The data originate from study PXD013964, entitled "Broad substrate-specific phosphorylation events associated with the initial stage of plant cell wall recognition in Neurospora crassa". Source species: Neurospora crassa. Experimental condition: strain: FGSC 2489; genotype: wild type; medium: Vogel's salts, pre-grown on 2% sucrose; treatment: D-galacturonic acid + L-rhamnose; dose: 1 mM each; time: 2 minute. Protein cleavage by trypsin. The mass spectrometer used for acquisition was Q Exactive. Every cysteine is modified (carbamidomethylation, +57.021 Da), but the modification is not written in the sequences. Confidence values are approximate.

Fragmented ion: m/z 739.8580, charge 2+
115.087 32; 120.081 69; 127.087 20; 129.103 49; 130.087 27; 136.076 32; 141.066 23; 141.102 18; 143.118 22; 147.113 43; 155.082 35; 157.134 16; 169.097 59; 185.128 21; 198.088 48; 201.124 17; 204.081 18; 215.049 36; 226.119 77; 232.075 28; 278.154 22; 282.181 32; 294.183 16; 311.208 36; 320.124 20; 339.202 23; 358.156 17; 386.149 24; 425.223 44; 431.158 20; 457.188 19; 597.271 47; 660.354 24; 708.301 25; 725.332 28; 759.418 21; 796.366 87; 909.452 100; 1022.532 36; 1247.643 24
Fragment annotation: 147.113: y1 +K, 278.154: y2 +M, 425.223: y3 +F, 597.271: y5 +GD, 725.332: y6 +Q, 796.366: y7 +A, 909.452: y8 +L, 1022.532: y9 +I, 1247.643: y12 +GPA, 232.075: b2 +AC, 386.149: b4 +GP, 457.188: b5 +A, 129.103: y1-H2O, 130.087: y1-NH3, 708.301: y6-NH3, 204.081: a2, 358.156: a4, 127.087: internal GP-CO, 141.102: internal PA-CO, 155.082: internal GP, 157.134: internal AI-CO, 169.097: internal PA, 185.128: internal AI, 226.119: internal GPA, 282.181: internal PAI, 320.124: internal GDF, 339.202: internal GPAI, 120.081: Imm-F
Peptide candidates:
1) ACGPAILAQGDFMK, very strong
Modified residues: only the fixed ones
Monoisotopic mass: 1477.7058 Da
Precursor error: -2.9 ppm
Intensity explained: 76%
Bond coverage: 10 of 13
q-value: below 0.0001
Order not shown by the fragments: A1-C2, G3-P4, G10-D11